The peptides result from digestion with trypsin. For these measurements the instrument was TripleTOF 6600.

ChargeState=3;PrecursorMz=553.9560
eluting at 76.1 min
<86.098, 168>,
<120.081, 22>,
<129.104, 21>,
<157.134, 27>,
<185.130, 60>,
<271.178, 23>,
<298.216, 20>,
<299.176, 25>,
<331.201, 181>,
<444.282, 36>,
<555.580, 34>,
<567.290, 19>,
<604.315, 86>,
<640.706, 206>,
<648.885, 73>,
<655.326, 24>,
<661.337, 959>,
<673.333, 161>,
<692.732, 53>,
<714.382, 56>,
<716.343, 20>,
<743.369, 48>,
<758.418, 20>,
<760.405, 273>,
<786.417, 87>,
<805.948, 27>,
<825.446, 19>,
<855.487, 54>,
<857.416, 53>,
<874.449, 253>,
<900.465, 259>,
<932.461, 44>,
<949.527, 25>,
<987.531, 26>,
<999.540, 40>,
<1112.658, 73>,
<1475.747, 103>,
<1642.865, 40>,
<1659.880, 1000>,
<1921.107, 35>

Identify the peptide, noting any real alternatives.
1. LALGGTC(cam)LNVGC(cam)IPSK (99%)

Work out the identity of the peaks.
imm L/I	86.098
y1-H2O	129.104
a2	157.134
b2	185.130
b3	298.216
y3	331.201
y4	444.282
y5	604.315
b7-H2O	655.326
y6	661.337
b7	673.333
y7-NH3	743.369
y7	760.405
b8	786.417
y8-NH3	857.416
y8	874.449
b9	900.465
y9	987.531
b10	999.540
y14	1475.747